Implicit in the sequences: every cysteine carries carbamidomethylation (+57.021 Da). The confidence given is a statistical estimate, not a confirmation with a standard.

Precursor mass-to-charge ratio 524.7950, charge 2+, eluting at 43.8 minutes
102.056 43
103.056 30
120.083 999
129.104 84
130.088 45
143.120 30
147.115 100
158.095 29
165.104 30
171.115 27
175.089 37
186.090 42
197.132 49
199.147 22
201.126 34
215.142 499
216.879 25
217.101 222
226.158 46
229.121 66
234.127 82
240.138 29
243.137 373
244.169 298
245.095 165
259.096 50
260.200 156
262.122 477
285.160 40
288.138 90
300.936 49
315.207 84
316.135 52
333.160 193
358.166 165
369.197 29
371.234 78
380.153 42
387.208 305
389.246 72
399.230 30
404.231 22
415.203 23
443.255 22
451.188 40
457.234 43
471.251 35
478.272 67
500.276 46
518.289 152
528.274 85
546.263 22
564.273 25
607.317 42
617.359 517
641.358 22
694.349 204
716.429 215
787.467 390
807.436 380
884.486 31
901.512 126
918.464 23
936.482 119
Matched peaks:
mz,ion
102.056,Imm-E
120.083,Imm-F
129.104,y(1)-H2O
130.088,y(1)-NH3
143.120,int(AV-CO)
147.115,y(1)
158.095,int(NA-CO)
171.115,int(AV)
186.090,int(NA)
199.147,int(VV)
201.126,int(VE-CO)
215.142,int(EI-CO)
229.121,int(VE)
234.127,a(2)
243.137,int(EI)
245.095,b(2)-NH3
259.096,int(EE)
260.200,y(2)
262.122,b(2)
285.160,int(NAV)
316.135,b(3)-NH3
333.160,b(3)
358.166,int(VEE)
371.234,y(3)-H2O
389.246,y(3)
399.230,int(AVVE)
415.203,b(4)-NH3
457.234,int(VVEE)
471.251,int(VEEI)
500.276,y(4)-H2O
518.289,y(4)
617.359,y(5)
716.429,y(6)
787.467,y(7)
884.486,y(8)-NH3
901.512,y(8)
What it could be: {"FNAVVEEIK": "99%"}
Modified residues: none | Calculated mass: 1047.5601 Da | Share of listed intensity explained: 69% | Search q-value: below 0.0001 | Protein match: Protein translocase subunit SecA (secA, A0A2R7ZY25) | Observed mass: 1047.575 Da | Stretches of unproven order: none

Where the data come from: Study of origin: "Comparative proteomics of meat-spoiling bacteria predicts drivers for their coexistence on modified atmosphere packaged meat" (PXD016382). Sample details: material: bacterial cells; medium: meat simulation medium; time: exponential growth phase. Proteins were subjected to digestion with trypsin. Mass spectrometer: Q Exactive HF-X. Fragmentation method: HCD.